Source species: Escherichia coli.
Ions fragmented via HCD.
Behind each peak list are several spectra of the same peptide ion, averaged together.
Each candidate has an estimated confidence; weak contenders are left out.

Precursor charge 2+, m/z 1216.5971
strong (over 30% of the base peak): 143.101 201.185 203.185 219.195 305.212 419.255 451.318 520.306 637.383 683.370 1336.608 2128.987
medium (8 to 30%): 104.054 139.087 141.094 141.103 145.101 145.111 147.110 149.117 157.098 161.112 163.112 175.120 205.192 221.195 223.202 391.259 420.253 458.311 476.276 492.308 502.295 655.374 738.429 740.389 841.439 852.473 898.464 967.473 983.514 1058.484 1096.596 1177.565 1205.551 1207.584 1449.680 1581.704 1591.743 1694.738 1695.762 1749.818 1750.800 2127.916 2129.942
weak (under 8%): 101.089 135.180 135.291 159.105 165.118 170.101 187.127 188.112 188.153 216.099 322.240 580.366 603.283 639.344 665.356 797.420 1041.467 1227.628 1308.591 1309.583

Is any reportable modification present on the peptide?
Yes. Modification entry: an iTRAQ 8-plex tag on the N-terminus, carbamidomethylation on C7 and an iTRAQ 8-plex tag on K16.

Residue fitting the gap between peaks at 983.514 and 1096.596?
Gap: 113.082 | Match: leucine or isoleucine (L/I) | Residue mass: 113.084

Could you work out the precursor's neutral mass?
The value is 2431.180 Da, the product of (m/z − 1.00728) and 2.

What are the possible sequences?
[+304.2054]-NTYGTGC[+57.0215]FMLMNTGEK[+304.2054]
ID confidence: confident
Lower-ranked matches: none close

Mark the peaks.
imm(M) 104.054 | int(NT) 216.099 | cleaved tag 305.212 | a(1) 391.259 | b(1) 419.255 | b(1)+i 420.253 | y(1) 451.318 | a(2) 492.308 | b(2)-H2O 502.295 | b(2) 520.306 | y(2) 580.366 | y(3) 637.383 | a(3) 655.374 | b(3)-H2O 665.356 | b(3) 683.370 | y(4) 738.429 | b(4) 740.389 | b(5) 841.439 | y(5) 852.473 | b(6) 898.464 | y(6) 983.514 | b(7)-NH3 1041.467 | b(7) 1058.484 | y(7) 1096.596 | a(8) 1177.565 | b(8) 1205.551 | p-H2O^2 1207.584 | y(8) 1227.628 | a(9) 1308.591 | a(9)+i 1309.583 | b(9) 1336.608 | b(10) 1449.680 | y(11) 1591.743 | b(12) 1694.738 | b(12)+i 1695.762 | y(13) 1749.818 | y(13)+i 1750.800

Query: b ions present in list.
b1, b2, b3, b4, b5, b6, b7, b8, b9, b10 and b12.

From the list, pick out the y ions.
y1, y2, y3, y4, y5, y6, y7, y8, y11 and y13.

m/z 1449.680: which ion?
The signal at m/z 1449.680 corresponds to b(10), namely the first 10 residues (NTYGTGCFML), charge 1+.